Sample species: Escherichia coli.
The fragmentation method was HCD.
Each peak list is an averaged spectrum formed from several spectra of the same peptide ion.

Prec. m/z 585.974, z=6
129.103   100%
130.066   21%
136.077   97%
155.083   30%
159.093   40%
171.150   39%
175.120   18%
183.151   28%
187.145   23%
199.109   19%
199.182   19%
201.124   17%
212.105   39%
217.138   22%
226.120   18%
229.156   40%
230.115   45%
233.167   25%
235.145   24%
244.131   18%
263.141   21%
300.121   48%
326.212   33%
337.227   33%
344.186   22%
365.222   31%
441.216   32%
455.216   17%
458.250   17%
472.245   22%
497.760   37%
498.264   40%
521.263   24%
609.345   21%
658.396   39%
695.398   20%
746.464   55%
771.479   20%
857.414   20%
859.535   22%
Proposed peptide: FLNTLYTMGPSPEPN(+0.98)MTILWSEKLPLNFKK
Confidence: 45%
Alternative assignments: FLN(+0.98)TLYTMGPSPEPNMTILWSEKLPLNFKK (10%)
The peaks do not settle the modification site.
Interpreted peaks for the first candidate:
- 129.103: y(1)-H2O
- 136.077: Y immonium
- 159.093: W immonium
- 217.138: y(5)+++
- 233.167: a(2)
- 365.222: y(6)-NH3++
- 458.250: b(4)-H2O
- 695.398: y(11)++
- 746.464: y(6)
- 859.535: y(7)